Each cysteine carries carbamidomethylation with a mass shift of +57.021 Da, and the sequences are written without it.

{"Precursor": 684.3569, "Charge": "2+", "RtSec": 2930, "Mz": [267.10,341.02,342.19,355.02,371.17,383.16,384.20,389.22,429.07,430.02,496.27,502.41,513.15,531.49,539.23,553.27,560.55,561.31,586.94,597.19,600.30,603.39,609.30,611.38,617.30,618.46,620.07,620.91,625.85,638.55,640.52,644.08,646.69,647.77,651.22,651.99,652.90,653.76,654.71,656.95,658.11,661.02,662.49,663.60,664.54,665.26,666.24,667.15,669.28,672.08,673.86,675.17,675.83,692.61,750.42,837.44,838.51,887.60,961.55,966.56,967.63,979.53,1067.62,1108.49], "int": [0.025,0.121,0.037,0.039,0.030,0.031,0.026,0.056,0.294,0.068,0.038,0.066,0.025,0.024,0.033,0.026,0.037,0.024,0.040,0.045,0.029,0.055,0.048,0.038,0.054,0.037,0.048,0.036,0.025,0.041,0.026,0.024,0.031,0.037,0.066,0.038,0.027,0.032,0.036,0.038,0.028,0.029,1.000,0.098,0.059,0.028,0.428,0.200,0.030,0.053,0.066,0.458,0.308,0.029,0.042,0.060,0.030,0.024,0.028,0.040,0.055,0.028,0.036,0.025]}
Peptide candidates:
  GATATESFTIEIK (confidence 99%)
PTMs: none | Molecular formula: C60H98N14O22 | Error: +0.9 ppm | Share of listed intensity explained: 19% | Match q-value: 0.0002 | Protein match: Collagenase ColG (colG, Q9X721) | Protein positions: 867-879 | Taxon: Hathewaya histolytica | Precursor neutral mass: 1366.699 Da | Stretches of unproven order: G1-A4, I12-K13
Identified fragments:
  371.17 y3-H2O
  389.22 y3
  502.41 y4
  513.15 b6-H2O
  600.30 b7-H2O
  603.39 y5
  675.17 p-H2O^2+
  750.42 y6
  837.44 y7
  838.51 y7 isotope
  966.56 y8
  979.53 b10
  1067.62 y9
  1108.49 b11

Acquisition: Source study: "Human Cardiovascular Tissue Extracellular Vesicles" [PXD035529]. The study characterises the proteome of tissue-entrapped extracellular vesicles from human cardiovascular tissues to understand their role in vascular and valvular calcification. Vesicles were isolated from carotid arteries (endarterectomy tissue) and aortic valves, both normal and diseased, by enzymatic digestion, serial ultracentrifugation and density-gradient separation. Sample conditions: organism: Homo sapiens; material: aortic valve tissue extracellular vesicles. Proteins were proteolysed with trypsin. Run on Orbitrap Fusion Lumos, fragmented with CID. Fragment m/z values are accurate only to about 0.5.